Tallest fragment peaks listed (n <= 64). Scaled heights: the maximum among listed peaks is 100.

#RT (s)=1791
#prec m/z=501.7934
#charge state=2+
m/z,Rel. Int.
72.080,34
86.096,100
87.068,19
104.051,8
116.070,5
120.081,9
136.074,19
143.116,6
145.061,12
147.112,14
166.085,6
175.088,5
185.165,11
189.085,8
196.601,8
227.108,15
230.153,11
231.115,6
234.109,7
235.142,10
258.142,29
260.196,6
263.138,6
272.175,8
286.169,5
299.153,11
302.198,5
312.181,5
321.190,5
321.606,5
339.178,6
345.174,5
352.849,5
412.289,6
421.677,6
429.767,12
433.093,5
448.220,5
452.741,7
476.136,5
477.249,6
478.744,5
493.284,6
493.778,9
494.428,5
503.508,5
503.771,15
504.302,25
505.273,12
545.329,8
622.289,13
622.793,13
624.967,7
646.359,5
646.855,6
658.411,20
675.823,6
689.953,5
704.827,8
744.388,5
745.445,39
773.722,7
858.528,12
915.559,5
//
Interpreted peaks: [(147.112, "y1 +K"), (260.196, "y2 +L"), (658.411, "y6"), (745.445, "y7 +S"), (858.528, "y8 +L"), (429.767, "y8(2+)"), (915.559, "y9 +G"), (145.061, "b2 +SG"), (258.142, "b3 +L"), (345.174, "b4 +S"), (230.153, "a3"), (493.284, "precursor-17(2+)"), (72.080, "imm. V"), (86.096, "imm. L/I")]
Interpretation: SGLSDVALLK
Confidence: confident, 99%
Close rivals: none close
Molecular formula: C44H79N11O15
Share of listed intensity explained: 43%
Protein match: Oxidoreductase, thiamine diP-binding and 4Fe-4S cluster binding protein (MEALZ_3939, G4T0J1)
Protein positions: 626-635
Neutral mass: 1001.572 Da

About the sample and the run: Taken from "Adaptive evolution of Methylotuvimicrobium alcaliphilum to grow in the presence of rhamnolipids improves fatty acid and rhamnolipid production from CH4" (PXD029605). The sample originates from Methylotuvimicrobium alcaliphilum 20Z. The study asks how a Methylotuvimicrobium alcaliphilum strain adapted by laboratory evolution to tolerate rhamnolipids differs from its parent when grown on methane without rhamnolipids. The wild-type and adapted (DASS) strains were grown in triplicate in Pi medium under methane–air, and cells were harvested at 24 and 48 h for whole-proteome analysis. Proteomic results were combined with metabolite and fatty acid measurements. Experimental condition: material: cells; medium: Pi medium with methane. Enzyme used for proteolysis: trypsin. Mass spectrometer: 6550 iFunnel Q-TOF LC/MS.